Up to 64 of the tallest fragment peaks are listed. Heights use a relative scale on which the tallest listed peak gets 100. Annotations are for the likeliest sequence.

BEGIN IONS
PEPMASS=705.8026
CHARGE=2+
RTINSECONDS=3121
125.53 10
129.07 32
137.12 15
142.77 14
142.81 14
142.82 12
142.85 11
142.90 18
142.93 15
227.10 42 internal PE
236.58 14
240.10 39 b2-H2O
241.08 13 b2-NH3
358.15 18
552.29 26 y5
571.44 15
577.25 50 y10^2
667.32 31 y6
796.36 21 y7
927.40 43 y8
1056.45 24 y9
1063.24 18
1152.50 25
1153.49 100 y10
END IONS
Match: EQPEMEDANSEK(+4), probability 99%
Precursor mass error: -0.8 ppm
Bonds covered: 6 of 11
Observed mass: 1409.591 Da

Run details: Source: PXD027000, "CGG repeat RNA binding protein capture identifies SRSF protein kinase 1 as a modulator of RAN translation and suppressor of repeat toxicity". Taxon: Homo sapiens. Digestion: trypsin. MS2 spectra: HCD, acquired on Orbitrap Fusion.